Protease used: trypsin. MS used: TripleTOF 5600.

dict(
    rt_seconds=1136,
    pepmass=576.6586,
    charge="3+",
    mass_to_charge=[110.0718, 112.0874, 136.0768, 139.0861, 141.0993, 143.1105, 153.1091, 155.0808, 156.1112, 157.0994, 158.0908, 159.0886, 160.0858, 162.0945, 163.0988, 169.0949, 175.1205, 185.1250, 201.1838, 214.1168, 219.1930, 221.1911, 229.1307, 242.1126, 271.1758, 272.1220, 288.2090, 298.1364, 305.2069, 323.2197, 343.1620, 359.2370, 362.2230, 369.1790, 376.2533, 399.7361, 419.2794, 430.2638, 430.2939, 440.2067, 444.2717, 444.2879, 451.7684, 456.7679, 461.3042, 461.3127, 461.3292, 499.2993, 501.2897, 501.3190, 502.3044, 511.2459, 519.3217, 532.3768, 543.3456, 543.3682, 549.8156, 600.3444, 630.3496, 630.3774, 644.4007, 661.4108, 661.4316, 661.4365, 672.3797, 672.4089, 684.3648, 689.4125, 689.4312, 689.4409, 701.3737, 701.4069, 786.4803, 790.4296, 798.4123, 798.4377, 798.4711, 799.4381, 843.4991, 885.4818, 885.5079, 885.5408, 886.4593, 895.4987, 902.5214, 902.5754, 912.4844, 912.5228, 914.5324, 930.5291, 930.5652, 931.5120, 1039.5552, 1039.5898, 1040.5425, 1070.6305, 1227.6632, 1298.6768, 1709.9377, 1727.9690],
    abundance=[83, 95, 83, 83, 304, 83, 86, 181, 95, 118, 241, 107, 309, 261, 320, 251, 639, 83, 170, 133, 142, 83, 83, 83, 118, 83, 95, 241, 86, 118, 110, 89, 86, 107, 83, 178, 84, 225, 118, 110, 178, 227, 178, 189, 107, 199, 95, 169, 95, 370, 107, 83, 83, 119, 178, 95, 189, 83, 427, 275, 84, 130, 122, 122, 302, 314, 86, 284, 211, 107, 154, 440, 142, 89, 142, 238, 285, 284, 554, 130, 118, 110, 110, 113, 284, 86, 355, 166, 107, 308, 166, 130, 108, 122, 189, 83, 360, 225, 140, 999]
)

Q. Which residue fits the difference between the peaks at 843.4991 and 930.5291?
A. The gap is 87.0300, which matches serine (S), residue mass 87.0320.

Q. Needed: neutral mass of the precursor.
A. (m/z − 1.00728) × 3 = 1726.954 Da.

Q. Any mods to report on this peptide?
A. Yes, namely an iTRAQ 8-plex tag on the N-terminus.

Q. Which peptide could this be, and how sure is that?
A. [iTRAQ8plex]-RVEPGSPAEAAALR, 99%

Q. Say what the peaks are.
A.
112.0874	R-NH3 immonium
158.0908	y1-NH3
175.1205	y1
214.1168	int AAA
242.1126	int PGS
271.1758	y2-NH3
272.1220	int AEA
343.1620	int AEAA
359.2370	y3
369.1790	int PAEA
456.7679	b6-H2O^2
461.3127	b1
501.3190	y5
532.3768	a2
543.3456	b2-NH3
549.8156	b8^2
630.3496	y6
661.4316	a3
672.4089	b3-NH3
684.3648	y7-NH3
689.4312	b3
701.4069	y7
786.4803	b4
798.4377	y8
843.4991	b5
885.4818	y9
912.5228	b6-H2O
930.5291	b6
1039.5552	y11
1227.6632	b9
1298.6768	b10
1727.9690	precursor

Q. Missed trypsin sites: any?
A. Yes, 1: after R1.